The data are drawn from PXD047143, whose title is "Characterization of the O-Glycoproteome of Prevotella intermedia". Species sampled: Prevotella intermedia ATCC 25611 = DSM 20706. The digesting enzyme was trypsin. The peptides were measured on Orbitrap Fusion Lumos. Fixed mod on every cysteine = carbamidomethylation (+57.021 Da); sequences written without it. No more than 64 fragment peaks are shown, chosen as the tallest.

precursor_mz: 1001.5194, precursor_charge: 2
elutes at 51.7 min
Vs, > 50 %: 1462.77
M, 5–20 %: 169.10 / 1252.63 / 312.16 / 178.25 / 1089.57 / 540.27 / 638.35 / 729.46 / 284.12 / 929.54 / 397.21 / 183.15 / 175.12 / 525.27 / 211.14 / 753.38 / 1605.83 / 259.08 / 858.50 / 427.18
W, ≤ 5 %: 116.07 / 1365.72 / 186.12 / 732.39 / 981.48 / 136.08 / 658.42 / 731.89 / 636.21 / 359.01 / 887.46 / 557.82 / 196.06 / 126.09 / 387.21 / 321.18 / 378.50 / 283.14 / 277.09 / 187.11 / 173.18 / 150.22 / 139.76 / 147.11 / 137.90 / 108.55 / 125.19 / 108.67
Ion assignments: immonium Y 136.08, int PA 169.10, y1 175.12, int PI-CO 183.15, int PI 211.14, int DPA 284.12, int PAE[+14.0157] 312.16, b4 397.21, int DPAE[+14.0157] 427.18, b5 540.27, y6 658.42, y7 729.46, y13++ 731.89, b7-H2O 732.39, y8 858.50, y16++ 887.46, y9 929.54, y10 1089.57, y11 1252.63, y12 1365.72, y13 1462.77, y14 1605.83
ID: LDPAE[+14.0157]PIYCAEAGSLLLR (90%)
Modified residues: methylation on E5
Calculated mass: 2001.0241 Da
Mass error: +0.1 ppm
Intensity explained: 71%
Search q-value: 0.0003
Order not shown by the fragments: L1-D2, P3-A4, G13-L17